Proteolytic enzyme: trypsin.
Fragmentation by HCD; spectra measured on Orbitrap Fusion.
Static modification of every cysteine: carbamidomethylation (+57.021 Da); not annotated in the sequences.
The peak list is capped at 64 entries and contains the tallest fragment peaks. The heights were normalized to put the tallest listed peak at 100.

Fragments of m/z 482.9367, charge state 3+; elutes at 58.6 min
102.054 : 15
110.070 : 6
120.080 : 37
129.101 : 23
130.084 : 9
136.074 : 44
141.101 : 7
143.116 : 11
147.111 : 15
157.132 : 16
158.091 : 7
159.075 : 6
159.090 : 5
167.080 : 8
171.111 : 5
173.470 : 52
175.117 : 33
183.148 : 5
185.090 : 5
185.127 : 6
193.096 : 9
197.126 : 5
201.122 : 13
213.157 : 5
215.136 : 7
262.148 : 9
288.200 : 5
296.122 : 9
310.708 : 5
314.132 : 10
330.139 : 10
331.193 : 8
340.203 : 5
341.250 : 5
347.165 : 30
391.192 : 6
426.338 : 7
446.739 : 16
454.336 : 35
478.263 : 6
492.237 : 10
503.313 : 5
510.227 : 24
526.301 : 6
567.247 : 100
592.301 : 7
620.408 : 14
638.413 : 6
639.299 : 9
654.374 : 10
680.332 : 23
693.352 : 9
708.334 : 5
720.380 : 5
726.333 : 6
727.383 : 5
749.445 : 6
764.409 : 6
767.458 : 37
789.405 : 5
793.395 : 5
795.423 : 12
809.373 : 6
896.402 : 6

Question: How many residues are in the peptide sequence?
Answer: Number of residues: 13.

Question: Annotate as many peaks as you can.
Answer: 102.054: imm. E; 136.074: imm. Y; 143.116: internal-LG-28; 158.091: y1-17; 167.080: internal-PS-18; 171.111: internal-LG; 175.117: y1; 185.090: internal-PS; 213.157: internal-LV; 296.122: internal-PSE-18; 310.708: b6-18^2; 314.132: internal-PSE; 330.139: y3-17; 341.250: b3; 347.165: y3; 391.192: internal-LGYG; 426.338: a4; 454.336: b4; 510.227: y4; 567.247: y5; 620.408: b6-18; 638.413: b6; 680.332: y6; 749.445: b7-18; 767.458: b7; 809.373: y7; 896.402: y8

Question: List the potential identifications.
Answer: KLVIPSELGYGDR [99%]